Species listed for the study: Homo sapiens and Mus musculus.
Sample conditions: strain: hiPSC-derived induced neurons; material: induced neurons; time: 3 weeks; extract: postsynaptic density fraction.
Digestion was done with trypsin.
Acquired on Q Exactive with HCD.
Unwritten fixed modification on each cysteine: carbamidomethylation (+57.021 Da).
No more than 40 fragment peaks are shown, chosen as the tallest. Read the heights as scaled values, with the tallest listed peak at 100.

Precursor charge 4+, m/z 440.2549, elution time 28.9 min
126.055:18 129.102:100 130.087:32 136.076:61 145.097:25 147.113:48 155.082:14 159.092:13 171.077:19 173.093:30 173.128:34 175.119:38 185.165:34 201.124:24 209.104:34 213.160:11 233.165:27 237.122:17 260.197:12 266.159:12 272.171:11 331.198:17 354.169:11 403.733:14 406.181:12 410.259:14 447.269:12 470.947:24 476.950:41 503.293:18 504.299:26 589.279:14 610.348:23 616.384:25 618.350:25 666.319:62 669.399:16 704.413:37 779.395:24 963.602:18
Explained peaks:
y1-H2O	129.102
y1-NH3	130.087
y1	147.113
y2	260.197
y10^3	410.259
y12^3	476.950
y8	963.602
Ranking: {"ESIAEHKPHIDKLLK": "toss-up", "ESIAEHKPHIDKILK": "toss-up"}